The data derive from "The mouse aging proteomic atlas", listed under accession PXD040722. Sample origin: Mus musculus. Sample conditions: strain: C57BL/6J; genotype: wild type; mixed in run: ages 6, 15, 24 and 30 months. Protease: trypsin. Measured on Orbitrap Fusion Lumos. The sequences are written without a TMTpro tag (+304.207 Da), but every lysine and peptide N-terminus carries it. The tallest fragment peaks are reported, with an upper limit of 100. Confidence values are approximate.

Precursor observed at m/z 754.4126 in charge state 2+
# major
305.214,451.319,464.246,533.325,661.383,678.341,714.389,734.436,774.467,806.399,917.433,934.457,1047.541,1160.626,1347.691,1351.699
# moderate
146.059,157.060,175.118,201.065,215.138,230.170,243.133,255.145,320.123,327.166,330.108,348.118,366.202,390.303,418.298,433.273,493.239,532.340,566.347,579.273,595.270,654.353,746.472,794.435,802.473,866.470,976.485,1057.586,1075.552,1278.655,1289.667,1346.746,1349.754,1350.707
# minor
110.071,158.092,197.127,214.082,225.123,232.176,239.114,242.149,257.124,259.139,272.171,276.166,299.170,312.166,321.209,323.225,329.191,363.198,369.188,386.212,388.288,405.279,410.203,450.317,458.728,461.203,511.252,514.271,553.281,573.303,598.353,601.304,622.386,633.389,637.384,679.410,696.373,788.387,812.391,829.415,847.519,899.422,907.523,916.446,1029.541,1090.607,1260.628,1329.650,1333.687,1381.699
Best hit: QVFDLSQGGPR
Confidence: 0.99
Not ruled out: none
Calculated mass: 1506.8115 Da
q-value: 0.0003
From protein: Diacylglycerol kinase zeta (Dgkz, Q80UP3)
Protein positions: 325-335
Measured neutral mass: 1506.811 Da
Residues the ladder does not order: none
Annotated peaks:
714.389	y7
305.214	intact tag
794.435	b4
175.118	y1
433.273	b1
1075.552	y10
976.485	y9
255.145	y2-NH3
532.340	b2
312.166	y3-NH3
369.188	y4-NH3
679.410	b3
829.415	y8
601.304	y6
907.523	b5
386.212	y4
158.092	y1-NH3
812.391	y8-NH3
405.279	a1
696.373	y7-H2O
272.171	y2
514.271	y5
329.191	y3